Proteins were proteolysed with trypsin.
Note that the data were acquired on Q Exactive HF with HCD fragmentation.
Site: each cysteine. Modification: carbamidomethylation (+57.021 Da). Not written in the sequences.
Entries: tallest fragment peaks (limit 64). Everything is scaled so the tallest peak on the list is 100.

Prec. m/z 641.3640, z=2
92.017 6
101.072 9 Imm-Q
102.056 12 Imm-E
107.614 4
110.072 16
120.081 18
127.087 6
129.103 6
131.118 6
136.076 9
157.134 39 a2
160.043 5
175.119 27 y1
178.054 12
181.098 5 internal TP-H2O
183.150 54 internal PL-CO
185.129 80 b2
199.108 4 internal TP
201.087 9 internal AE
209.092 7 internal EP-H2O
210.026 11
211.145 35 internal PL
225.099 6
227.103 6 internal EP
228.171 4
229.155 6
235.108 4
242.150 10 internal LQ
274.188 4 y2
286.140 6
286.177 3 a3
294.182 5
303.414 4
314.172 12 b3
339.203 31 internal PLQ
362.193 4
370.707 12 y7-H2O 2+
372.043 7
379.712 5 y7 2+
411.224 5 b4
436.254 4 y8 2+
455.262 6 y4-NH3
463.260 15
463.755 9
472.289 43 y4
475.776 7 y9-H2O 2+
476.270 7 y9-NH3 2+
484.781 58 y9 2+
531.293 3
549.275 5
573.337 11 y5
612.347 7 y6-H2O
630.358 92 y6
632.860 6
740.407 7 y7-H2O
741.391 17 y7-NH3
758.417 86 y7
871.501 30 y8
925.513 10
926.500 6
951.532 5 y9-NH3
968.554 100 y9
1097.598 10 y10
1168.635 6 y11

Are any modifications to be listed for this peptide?
No, none.

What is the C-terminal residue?
Arginine, i.e. R.

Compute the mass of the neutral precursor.
From (m/z − 1.00728) × 2 we get 1280.713 Da.

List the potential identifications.
LAEPLQGTPTVR
Chance of being right: 0.99